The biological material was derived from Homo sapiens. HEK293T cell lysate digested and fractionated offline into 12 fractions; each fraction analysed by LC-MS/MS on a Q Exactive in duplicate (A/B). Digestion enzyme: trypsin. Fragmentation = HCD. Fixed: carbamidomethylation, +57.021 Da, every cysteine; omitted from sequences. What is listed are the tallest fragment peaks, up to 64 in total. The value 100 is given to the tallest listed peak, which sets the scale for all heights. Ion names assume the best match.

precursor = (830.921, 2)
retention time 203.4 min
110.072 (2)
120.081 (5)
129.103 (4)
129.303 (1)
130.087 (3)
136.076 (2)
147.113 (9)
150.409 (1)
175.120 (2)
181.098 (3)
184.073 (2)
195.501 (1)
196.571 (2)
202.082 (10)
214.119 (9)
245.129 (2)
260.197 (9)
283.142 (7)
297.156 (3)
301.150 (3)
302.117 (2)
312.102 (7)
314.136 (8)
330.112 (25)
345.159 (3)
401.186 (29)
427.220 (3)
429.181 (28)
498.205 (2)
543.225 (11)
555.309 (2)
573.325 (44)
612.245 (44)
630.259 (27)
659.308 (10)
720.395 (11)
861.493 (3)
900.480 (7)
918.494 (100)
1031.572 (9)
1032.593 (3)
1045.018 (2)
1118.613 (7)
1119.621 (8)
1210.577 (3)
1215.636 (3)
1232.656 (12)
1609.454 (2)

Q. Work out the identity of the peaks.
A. {"918.49": "y8", "612.25": "b6-H2O", "573.33": "y5", "401.19": "a4", "429.18": "b4", "630.26": "b6", "330.11": "b3", "1232.66": "y11", "543.23": "b5", "720.40": "y6", "202.08": "internal NS", "659.31": "internal PTFPTD", "260.20": "y2", "147.11": "y1", "214.12": "internal VN", "1031.57": "y9", "1119.62": "y10 isotope", "314.14": "internal PTD", "1118.61": "y10", "283.14": "internal VNS-H2O", "900.48": "y8-H2O", "312.10": "b3-H2O", "120.08": "Imm-F", "129.10": "y1-H2O", "130.09": "y1-NH3", "427.22": "internal PTDI", "345.16": "internal MVN", "1215.64": "y11-NH3", "301.15": "internal VNS", "184.07": "internal NS-H2O", "555.31": "y5-H2O", "245.13": "internal FP", "302.12": "a3"}

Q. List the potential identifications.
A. (pyro)-QSMVNSLPTFPTDIK
Posterior probability: 99%
Other candidates: n/a

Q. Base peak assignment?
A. The peak at m/z 918.494 is y8: the last 8 residues (PTFPTDIK), charge 1+.

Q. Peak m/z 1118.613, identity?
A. The annotation at m/z 1118.613 is y10, which stands for the last 10 residues (SLPTFPTDIK), charge 1+.

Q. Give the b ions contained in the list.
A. b3, b4, b5 and b6.

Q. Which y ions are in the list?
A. y1, y2, y5, y6, y8, y9, y10 and y11.